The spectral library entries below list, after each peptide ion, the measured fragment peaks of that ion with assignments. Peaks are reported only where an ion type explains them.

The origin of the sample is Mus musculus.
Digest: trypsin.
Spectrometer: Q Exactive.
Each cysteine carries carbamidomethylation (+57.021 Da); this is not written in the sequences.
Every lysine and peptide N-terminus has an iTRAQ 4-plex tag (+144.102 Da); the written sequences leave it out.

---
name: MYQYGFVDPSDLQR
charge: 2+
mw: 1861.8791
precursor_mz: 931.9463
mz_array: [120.081,136.076,145.108,158.092,175.119,248.155,276.149,300.119,413.202,416.259,439.213,456.239,531.292,539.277,567.273,697.363,698.347,702.343,715.372,730.332,787.358,1296.631]
intensity_array: [10,11,17,5,32,9,19,11,7,31,13,10,12,10,23,5,8,5,100,6,6,5]
ion: ["imm. F","imm. Y","cleaved tag","y1-NH3","y1","a1","b1","internal DPS","internal PSDL","y3","b2","y8-H2O(2+)","y4","a3","b3","y6-H2O","y6-NH3","a4","y6","b4","b5","y11"]
Certainty: 99%

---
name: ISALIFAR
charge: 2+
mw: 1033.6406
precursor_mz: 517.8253
mz_array: [120.081,145.108,158.092,175.119,229.130,230.198,258.193,272.159,376.198,385.244,388.268,416.263,506.309,529.347,619.393,642.432,690.431,777.462]
intensity_array: [24,40,12,49,8,8,12,9,14,13,26,21,11,30,11,13,14,100]
ion: ["imm. F","cleaved tag","y1-NH3","y1","y2-NH3","a1","b1","internal SAL","y3-NH3","internal SALI","a3","b3","y4","b4","y5","b5","y6","y7"]
Certainty: 99%

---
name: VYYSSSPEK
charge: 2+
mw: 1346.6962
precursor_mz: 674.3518
mz_array: [136.076,145.109,216.182,244.177,291.215,402.247,407.241,420.257,517.310,542.309,570.305,604.343,639.328,657.331,691.374,726.357,778.407,813.391,941.469,1104.532]
intensity_array: [9,68,23,32,81,8,18,10,100,12,11,28,7,6,21,4,33,4,23,26]
ion: ["imm. Y","cleaved tag","a1","b1","y1","y2-H2O","b2","y2","y3","a3","b3","y4","b4-H2O","b4","y5","b5-H2O","y6","b6-H2O","y7","y8"]
Certainty: 99%

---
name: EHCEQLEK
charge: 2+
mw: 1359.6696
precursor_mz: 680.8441
mz_array: [110.071,145.108,246.157,274.152,291.214,298.097,383.215,402.246,409.128,411.211,418.139,420.257,427.139,533.341,543.248,544.269,555.197,571.241,643.390,644.373,661.401,700.284,772.434,790.442,828.343,941.428,950.473,1070.469,1087.533]
intensity_array: [33,32,27,40,100,20,12,20,11,24,19,46,12,40,10,15,12,11,9,24,24,22,12,29,32,11,51,11,30]
ion: ["imm. H","cleaved tag","a1","b1","y1","internal HC","a2","y2-H2O","internal HCE-H2O","b2","internal CEQ","y2","internal HCE","y3","a3","y7(2+)","internal HCEQ","b3","y4-H2O","y4-NH3","y4","b4","y5-H2O","y5","b5","b6","y6","b7","y7"]
Certainty: 99%